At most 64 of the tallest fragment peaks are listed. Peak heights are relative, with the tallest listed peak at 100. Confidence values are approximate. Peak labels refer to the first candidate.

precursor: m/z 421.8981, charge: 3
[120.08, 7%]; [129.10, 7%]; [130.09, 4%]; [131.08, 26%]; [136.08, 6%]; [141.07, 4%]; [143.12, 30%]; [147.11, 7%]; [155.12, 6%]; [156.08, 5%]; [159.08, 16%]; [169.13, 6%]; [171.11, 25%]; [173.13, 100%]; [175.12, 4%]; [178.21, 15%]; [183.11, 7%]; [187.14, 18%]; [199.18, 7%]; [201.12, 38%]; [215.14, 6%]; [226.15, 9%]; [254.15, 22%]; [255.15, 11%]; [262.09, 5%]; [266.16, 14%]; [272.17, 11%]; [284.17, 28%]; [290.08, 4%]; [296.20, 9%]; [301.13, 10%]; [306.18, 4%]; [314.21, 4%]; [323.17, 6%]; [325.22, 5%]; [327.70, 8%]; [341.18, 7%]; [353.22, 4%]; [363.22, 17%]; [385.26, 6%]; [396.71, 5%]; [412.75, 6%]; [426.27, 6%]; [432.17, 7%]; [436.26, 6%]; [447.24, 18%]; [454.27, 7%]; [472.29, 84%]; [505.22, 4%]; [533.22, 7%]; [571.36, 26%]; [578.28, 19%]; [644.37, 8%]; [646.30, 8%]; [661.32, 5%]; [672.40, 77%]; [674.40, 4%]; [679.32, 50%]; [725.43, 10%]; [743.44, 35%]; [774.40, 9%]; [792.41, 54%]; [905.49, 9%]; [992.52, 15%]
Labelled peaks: 792.41 [y6], 679.32 [y5], 284.17 [y2], 131.08 [a2], 254.15 [b3-H2O], 578.28 [y4], 447.24 [y3], 159.08 [b2], 992.52 [y8], 266.16 [y2-H2O], 905.49 [y7], 296.20 [int ISI-H2O], 774.40 [y6-H2O], 454.27 [b5-H2O], 533.22 [int TMYH], 129.10 [y1-H2O], 432.17 [int MYH], 147.11 [y1], 341.18 [b4-H2O], 136.08 [imm(Y)], 661.32 [y5-H2O], 396.71 [y6²⁺], 141.07 [b2-H2O], 314.21 [int ISI], 130.09 [y1-NH3]
Best match: GTISILTMYHK [99%]
Modified residues: none; Elemental formula: C57H94N14O16S; Calculated monoisotopic mass: 1262.6693 Da; Mass error: +2.5 ppm; Explained intensity: 36%; Cleavages seen: 9 of 10; Protein match: Complement C3 (LOC714514, A0A5F7ZKP5); Protein positions: 1427-1437; Taxon: Macaca mulatta; Observed mass: 1262.672 Da; Order not fixed by the main ion series: G1-T2
Likely interfering peptide: VATVSLPR [z=2] - 171.11 [b2], 175.12 [y1], 385.26 [y3], 472.29 [y4], 571.36 [y5], 672.40 [y6], 743.44 [y7]

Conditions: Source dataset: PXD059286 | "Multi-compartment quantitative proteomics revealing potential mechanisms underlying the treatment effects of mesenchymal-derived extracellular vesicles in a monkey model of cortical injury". The origin of the sample is Macaca mulatta. Sample details: material: depleted plasma; health: cortical injury of primary motor cortex; time: 14 days after injury (before second infusion). The proteins underwent trypsin digestion. Spectra from Orbitrap Fusion Lumos, fragmentation method HCD.